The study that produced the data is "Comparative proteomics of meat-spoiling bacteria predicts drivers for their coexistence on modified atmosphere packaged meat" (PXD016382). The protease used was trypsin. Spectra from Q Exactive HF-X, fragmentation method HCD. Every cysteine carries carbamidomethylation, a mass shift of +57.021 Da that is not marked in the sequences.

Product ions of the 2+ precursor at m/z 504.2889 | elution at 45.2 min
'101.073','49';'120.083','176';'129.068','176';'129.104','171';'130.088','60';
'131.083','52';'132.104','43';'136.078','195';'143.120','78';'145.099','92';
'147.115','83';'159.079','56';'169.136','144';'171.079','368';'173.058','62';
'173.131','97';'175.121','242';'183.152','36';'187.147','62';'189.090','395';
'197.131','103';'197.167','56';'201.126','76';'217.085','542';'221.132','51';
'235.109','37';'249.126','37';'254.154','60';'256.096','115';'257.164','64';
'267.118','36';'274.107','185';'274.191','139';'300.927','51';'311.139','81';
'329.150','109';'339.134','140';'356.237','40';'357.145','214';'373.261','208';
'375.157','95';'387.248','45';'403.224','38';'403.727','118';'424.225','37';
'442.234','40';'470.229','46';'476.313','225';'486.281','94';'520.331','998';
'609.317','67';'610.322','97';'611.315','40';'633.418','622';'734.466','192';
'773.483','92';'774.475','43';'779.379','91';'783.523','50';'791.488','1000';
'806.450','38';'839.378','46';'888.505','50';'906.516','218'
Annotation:
y1 175.12
y2 274.19
y3 373.26
y4 520.33
y5 633.42
y6 734.47
y7 791.49
y8 906.52
b2 217.09
b3 274.11
b4 375.16
y2-NH3 257.16
y3-NH3 356.24
y7-H2O 773.48
y8-H2O 888.51
b3-H2O 256.10
b4-H2O 357.15
b5-H2O 470.23
a2 189.09
internal GT-CO 131.08
internal GT 159.08
internal DG 173.06
immonium F 120.08
Hits: {"TDGTIFVVR": 0.99}
Calculated monoisotopic mass: 1006.5447 Da
Precursor mass error: +18.3 ppm
Cleavages seen: 8 of 8
From protein: Tyrosine-protein kinase CpsD (CKN69_01920, A0A2R7ZYZ3)
Species: Carnobacterium divergens
Order taken from the database: none